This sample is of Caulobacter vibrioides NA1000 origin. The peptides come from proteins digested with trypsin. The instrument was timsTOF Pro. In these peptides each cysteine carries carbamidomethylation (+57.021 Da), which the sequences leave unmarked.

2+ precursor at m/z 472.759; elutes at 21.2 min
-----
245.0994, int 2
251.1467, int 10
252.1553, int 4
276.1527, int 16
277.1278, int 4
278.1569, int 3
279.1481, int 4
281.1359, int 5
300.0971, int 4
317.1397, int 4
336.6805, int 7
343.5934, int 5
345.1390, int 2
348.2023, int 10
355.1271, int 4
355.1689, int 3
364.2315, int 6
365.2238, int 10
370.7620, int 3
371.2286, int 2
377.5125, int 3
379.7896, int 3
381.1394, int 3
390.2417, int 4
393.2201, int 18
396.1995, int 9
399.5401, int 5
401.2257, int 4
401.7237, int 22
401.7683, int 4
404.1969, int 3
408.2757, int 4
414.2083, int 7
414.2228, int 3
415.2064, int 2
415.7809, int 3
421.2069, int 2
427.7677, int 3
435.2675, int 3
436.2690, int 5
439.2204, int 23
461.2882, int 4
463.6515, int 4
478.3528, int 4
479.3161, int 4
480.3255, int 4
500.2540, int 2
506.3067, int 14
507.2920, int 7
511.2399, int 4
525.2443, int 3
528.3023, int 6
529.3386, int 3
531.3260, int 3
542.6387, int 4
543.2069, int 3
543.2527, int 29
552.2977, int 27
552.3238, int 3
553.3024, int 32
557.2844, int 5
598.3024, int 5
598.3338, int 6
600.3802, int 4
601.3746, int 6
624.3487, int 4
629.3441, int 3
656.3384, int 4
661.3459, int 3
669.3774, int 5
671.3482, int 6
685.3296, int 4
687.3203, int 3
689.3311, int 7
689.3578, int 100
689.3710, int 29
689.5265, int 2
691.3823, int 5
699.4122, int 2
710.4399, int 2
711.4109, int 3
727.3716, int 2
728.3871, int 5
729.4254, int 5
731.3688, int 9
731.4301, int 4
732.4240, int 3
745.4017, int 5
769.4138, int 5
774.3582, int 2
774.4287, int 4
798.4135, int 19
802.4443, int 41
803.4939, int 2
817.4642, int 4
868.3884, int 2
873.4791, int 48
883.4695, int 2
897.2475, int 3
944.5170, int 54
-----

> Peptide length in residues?
Residues: 8.

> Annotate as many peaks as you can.
m/z 276.1527: y2 +EK
m/z 439.2204: y3 +Y
m/z 552.2977: y4 +L
m/z 689.3578: y5 +H
m/z 802.4443: y6 +I
m/z 401.7237: y6 2+
m/z 873.4791: y7 +A
m/z 393.2201: b4
m/z 506.3067: b5 +L
m/z 669.3774: b6 +Y
m/z 798.4135: b7 +E
m/z 421.2069: y3-H2O
m/z 671.3482: y5-H2O
m/z 944.5170: p
m/z 251.1467: internal-IH
m/z 364.2315: internal-IHL
m/z 435.2675: internal-AIHL
m/z 543.2527: internal-HLYE

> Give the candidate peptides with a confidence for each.
1. AAIHLYEK | 0.99

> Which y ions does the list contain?
y2, y3, y4, y5, y6 and y7.

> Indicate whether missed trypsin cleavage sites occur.
None were missed.

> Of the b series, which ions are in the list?
b4, b5, b6 and b7.